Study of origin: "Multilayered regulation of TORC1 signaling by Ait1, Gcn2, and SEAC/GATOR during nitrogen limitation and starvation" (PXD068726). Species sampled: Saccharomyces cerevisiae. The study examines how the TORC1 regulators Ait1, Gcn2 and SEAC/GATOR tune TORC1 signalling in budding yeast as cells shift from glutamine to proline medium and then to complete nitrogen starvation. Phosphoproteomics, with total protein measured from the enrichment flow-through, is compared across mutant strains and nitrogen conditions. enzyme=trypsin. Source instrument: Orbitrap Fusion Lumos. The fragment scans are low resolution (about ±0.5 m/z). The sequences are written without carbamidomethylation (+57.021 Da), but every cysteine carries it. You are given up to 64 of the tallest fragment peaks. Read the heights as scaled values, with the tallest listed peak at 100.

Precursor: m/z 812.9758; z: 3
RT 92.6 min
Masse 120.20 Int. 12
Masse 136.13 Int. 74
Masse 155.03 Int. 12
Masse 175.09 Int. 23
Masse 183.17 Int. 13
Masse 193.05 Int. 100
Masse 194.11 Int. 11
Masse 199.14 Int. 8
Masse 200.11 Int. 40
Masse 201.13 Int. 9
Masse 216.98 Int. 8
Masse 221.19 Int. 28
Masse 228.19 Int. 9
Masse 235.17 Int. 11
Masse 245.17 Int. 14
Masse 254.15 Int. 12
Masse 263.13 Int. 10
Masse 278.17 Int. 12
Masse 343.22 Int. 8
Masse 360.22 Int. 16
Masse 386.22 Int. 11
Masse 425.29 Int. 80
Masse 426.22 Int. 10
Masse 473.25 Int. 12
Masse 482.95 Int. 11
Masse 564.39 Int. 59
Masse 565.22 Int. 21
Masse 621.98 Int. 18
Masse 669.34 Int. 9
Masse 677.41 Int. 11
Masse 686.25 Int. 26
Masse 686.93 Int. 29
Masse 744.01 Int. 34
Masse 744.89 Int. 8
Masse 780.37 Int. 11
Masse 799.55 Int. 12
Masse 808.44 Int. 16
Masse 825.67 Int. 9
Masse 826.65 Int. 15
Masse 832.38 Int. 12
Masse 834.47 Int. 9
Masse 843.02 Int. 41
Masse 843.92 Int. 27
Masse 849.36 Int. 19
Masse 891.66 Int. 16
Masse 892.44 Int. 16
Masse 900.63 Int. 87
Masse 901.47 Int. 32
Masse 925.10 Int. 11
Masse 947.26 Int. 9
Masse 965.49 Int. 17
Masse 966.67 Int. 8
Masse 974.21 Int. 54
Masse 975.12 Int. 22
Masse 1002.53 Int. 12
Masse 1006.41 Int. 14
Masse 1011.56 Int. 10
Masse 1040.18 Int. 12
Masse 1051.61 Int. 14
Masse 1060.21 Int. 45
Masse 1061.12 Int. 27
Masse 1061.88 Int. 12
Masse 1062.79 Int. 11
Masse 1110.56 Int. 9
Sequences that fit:
  GYGDFDS(ph)EDEDYDYGRSPNR 0.99
Modified residues: phosphorylation on S7
Theoretical neutral mass: 2435.8816 Da
Bonds covered: 12 of 19
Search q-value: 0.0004
Protein: Protein YSC84 (YSC84, P32793)
Taxon: Saccharomyces cerevisiae
Order not fixed by the main ion series: G1-Y2, D4-D6, D9-E10, Y14-R16, P18-N19
Assigned peaks: a2 193.05, y15-H3PO4 2+ 900.63, y7 2+ 425.29, immonium Y 136.13, y9 2+ 564.39, y18-H3PO4 2+ 1060.21, y14-H3PO4 2+ 843.02, y12 2+ 744.01, b2 221.19, y6 or y11 2+ 686.25, y1 175.09, y7 849.36, y10 2+ 621.98, y13 2+ 808.44, y14 2+ 891.66, y4 473.25, immonium F 120.20, y7-NH3 832.38, b3 278.17, precursor-H3PO4 3+ 780.37, y8 2+ 482.95, y3 386.22, y6-NH3 669.34